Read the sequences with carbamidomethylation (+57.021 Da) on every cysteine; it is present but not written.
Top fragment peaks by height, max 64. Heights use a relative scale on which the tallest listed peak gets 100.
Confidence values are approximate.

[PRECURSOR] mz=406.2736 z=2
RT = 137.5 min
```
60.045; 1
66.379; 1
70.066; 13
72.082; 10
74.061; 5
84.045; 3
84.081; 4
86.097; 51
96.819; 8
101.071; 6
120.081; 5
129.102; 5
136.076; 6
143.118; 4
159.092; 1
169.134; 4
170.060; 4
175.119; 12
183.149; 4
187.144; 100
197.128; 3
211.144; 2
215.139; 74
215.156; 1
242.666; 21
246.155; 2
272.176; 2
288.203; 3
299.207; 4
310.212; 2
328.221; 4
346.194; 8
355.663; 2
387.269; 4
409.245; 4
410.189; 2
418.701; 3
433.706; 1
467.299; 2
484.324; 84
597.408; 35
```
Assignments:
m/z 70.066: imm. P
m/z 72.082: imm. V
m/z 74.061: a1
m/z 86.097: imm. L/I
m/z 175.119: y1
m/z 183.149: int. LP-CO
m/z 187.144: a2
m/z 197.128: b2-H2O
m/z 211.144: int. LP
m/z 215.139: b2
m/z 242.666: y4++
m/z 288.203: y2
m/z 299.207: y5++
m/z 310.212: b3-H2O
m/z 328.221: b3
m/z 387.269: y3
m/z 467.299: y4-NH3
m/z 484.324: y4
m/z 597.408: y5
Top candidate: TLLPVLR (confidence 99%)
Mods: none
Molecular formula: C38H70N10O9
Calculated monoisotopic mass: 810.5327 Da

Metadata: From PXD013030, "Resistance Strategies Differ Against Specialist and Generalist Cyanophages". Conditions of this sample: organism: Synechococcus; treatment: uninfected. The peptides result from digestion with trypsin. Data were collected with HCD fragmentation on Q Exactive.